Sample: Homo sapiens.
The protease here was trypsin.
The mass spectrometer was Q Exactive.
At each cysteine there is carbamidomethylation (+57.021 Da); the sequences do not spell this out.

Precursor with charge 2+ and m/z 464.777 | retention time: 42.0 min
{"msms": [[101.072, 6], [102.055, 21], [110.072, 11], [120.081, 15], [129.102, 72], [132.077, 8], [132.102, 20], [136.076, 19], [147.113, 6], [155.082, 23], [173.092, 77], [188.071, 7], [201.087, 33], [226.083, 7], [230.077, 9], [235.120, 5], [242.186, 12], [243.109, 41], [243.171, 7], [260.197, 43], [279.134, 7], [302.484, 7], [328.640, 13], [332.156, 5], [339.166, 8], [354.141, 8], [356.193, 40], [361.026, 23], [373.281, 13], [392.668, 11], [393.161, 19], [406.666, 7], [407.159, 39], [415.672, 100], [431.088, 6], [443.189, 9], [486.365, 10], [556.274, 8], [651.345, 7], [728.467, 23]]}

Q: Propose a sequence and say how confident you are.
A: AENQILLK
Posterior probability: 99%

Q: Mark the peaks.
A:
imm(Q)	101.072
imm(E)	102.055
y1-18	129.102
y1	147.113
a2	173.092
b2	201.087
y2-18	242.186
y2-17	243.171
y2	260.197
internal NQI	356.193
y3	373.281
b4	443.189
y4	486.365
b5	556.274
b6-18	651.345
y6	728.467

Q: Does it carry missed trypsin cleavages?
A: The peptide contains none.